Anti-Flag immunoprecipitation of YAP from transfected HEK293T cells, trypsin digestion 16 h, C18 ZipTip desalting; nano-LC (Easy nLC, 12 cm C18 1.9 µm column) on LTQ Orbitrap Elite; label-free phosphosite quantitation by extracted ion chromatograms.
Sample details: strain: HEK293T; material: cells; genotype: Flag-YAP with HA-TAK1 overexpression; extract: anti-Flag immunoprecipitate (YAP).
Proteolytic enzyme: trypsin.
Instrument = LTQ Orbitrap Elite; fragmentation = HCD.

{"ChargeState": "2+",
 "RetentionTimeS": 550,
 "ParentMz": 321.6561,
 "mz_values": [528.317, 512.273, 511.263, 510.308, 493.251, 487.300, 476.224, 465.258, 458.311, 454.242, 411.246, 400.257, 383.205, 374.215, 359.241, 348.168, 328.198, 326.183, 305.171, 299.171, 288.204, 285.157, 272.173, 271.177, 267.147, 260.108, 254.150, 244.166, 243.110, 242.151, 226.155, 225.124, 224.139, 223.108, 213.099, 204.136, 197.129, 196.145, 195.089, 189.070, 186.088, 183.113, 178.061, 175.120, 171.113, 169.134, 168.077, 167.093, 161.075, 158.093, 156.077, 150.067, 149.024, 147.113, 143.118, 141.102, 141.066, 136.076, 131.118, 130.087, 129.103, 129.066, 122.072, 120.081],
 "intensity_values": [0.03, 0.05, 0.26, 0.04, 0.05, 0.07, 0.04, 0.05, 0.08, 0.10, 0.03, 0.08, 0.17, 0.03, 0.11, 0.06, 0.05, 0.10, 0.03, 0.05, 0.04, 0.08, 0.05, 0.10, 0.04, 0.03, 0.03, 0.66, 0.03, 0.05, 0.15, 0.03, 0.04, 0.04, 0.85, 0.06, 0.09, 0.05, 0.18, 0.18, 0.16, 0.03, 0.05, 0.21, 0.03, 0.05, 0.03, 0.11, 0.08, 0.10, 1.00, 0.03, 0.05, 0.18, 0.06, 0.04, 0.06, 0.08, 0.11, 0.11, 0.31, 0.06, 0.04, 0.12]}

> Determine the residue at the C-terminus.
H = histidine.

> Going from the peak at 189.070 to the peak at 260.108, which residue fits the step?
They sit 71.038 apart, and that matches alanine (A) (residue mass 71.037).

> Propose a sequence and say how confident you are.
MGAGLGH (0.99)

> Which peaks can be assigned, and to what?
156.077 y1
161.075 a2
186.088 int GAG
189.070 b2
195.089 y2-H2O
213.099 y2
242.151 int AGL
260.108 b3
299.171 int GAGL
326.183 y3
383.205 y4
454.242 y5
511.263 y6